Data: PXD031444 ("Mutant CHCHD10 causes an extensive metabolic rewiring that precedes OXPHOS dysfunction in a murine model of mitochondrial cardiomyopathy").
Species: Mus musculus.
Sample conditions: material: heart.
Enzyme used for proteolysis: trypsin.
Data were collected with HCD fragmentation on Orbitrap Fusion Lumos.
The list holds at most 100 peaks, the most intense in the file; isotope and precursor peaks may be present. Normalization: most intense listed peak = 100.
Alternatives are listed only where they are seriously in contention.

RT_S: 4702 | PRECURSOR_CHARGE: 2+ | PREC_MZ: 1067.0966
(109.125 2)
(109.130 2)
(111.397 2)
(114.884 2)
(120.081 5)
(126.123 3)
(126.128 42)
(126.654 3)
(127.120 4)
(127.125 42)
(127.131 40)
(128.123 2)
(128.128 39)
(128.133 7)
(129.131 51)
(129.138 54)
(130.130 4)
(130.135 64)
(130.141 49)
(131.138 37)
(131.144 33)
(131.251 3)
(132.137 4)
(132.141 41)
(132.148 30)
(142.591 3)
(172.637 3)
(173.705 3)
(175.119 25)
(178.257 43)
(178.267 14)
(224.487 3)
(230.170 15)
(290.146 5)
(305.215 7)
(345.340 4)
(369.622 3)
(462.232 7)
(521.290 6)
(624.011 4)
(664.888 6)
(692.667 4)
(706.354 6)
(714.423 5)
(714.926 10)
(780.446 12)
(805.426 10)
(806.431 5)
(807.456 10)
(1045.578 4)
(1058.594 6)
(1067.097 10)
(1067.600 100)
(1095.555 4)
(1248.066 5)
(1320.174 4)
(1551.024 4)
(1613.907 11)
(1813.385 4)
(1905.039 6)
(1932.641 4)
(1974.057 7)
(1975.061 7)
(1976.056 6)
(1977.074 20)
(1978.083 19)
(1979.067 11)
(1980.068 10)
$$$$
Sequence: [TMTpro]-TDK[TMTpro]VFEVMLATDR (confidence 99%)
PTMs: a TMTpro tag on the N-terminus and a TMTpro tag on K3
Chemical formula: C82[13C]14H159N19[15N]4O28S
Calculated mass: 2132.1797 Da
Explained intensity: 63%
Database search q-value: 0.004
Source protein: Protein-L-isoaspartate(D-aspartate) O-methyltransferase (Pcmt1, P23506)
Protein's organism: Mus musculus
Residues whose order the peaks leave open: T1-D2, K3-E6, M8-L9, A10-T11
Fragment assignments: [(120.081, "imm. F"), (126.123, "tag reporter"), (126.128, "tag reporter"), (127.120, "tag reporter"), (127.125, "tag reporter"), (127.131, "tag reporter"), (128.123, "tag reporter"), (128.128, "tag reporter"), (128.133, "tag reporter"), (129.131, "tag reporter"), (129.138, "tag reporter"), (130.130, "tag reporter"), (130.135, "tag reporter"), (130.141, "tag reporter"), (131.138, "tag reporter"), (131.144, "tag reporter"), (132.137, "tag reporter"), (132.141, "tag reporter"), (132.148, "tag reporter"), (175.119, "y1+"), (290.146, "y2+"), (305.215, "intact tag"), (462.232, "y4+"), (521.290, "b2+"), (664.888, "b6++"), (706.354, "y6+"), (714.423, "b7++"), (805.426, "y7+"), (806.431, "y7+ isotope"), (1058.594, "parent-NH3++"), (1067.097, "parent++")]